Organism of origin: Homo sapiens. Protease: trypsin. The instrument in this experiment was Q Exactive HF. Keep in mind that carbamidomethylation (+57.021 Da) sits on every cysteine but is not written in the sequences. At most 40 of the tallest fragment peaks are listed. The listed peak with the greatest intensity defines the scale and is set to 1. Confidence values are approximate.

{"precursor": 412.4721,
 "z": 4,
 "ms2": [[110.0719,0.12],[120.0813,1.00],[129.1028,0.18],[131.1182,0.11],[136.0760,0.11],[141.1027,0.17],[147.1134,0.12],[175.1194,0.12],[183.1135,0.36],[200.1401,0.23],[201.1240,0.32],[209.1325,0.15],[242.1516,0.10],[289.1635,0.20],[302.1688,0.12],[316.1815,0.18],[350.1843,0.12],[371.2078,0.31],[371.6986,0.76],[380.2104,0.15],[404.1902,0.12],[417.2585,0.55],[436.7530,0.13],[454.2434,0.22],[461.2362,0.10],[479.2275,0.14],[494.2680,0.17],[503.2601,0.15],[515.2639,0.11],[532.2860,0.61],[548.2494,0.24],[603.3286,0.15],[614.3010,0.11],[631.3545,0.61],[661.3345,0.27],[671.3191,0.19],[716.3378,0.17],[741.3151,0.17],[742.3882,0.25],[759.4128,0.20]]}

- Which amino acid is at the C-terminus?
  K (lysine).

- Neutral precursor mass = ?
  1645.859 Da [(m/z − 1.00728) × 4].

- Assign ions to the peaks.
  imm. F 120.0813 | y_1-18 129.1028 | y_1 147.1134 | a_2 200.1401 | y_3(2+) 209.1325 | int(LQ) 242.1516 | y_5(2+) 316.1815 | y_6-18(2+) 371.2078 | y_6-17(2+) 371.6986 | y_6(2+) 380.2104 | y_3 417.2585 | y_7(2+) 436.7530 | y_8(2+) 494.2680 | y_4-17 515.2639 | y_4 532.2860 | int(REFD) 548.2494 | y_5 631.3545 | y_6-17 742.3882 | y_6 759.4128

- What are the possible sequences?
  NLREFDLQVDNRK
Posterior probability: 0.99

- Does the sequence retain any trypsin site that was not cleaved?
  2, on the C-terminal side of R3 and R12.

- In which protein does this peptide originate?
  Laminin subunit gamma-2 (LAMC2, Q13753), residues 954 to 966.